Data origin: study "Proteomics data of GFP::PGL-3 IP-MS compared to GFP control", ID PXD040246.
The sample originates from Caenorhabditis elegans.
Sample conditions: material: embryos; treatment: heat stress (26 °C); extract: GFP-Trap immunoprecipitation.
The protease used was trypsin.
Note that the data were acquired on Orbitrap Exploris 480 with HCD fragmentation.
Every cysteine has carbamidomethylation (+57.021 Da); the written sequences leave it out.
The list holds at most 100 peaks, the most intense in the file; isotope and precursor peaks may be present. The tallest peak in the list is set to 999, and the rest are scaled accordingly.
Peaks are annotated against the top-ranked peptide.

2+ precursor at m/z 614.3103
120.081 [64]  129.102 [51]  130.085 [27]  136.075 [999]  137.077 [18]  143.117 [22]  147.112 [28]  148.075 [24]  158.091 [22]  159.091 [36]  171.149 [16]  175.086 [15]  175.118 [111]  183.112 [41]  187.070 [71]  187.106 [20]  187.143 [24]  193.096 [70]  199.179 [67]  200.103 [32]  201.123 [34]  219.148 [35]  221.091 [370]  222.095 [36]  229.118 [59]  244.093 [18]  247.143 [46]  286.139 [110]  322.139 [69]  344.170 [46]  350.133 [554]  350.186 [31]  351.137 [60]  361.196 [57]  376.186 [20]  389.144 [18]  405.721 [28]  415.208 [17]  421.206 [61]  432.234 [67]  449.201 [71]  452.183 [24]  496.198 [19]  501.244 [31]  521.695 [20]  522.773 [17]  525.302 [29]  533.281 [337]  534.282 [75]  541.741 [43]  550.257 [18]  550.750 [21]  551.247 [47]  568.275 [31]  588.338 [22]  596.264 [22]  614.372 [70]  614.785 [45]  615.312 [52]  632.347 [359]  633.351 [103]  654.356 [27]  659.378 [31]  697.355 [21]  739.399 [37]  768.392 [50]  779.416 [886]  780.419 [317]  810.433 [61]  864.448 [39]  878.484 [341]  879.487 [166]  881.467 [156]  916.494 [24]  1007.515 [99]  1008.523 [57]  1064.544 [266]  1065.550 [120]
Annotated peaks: imm F (120.081) | imm Y (136.075) | imm Y iso1 (137.077) | y1-NH3 (158.091) | imm W (159.091) | y1 (175.118) | internal VT-H2O (183.112) | internal GE (187.070) | a2 (193.096) | internal VT (201.123) | internal VF-CO (219.148) | b2 (221.091) | b2 iso1 (222.095) | internal EV (229.118) | internal VF (247.143) | internal GEV (286.139) | a3 (322.139) | y2-NH3 (344.170) | b3 (350.133) | b3 iso1 (351.137) | y2 (361.196) | internal EVF (376.186) | y3-NH3 (415.208) | a4 (421.206) | y3 (432.234) | b4 (449.201) | y4 (533.281) | y4 iso1 (534.282) | a5 (568.275) | b5 (596.264) | y5 (632.347) | y5 iso1 (633.351) | y6 (779.416) | y6 iso1 (780.419) | y7 (878.484) | y7 iso1 (879.487) | y9 (1064.544) | y9 iso1 (1065.550)
Interpretation: YGEVFVTAWR (99%)
Modified residues: none | Elemental formula: C59H82N14O15 | Calculated mass: 1226.6084 Da | Mass error: -1.9 ppm | Intensity explained: 81% | Bonds covered: 9 of 9 | Protein match: CAP-G condensin subunit (capg-2, Q20818) | Location: 108-117 | Taxon: Caenorhabditis elegans | Neutral mass: 1226.606 Da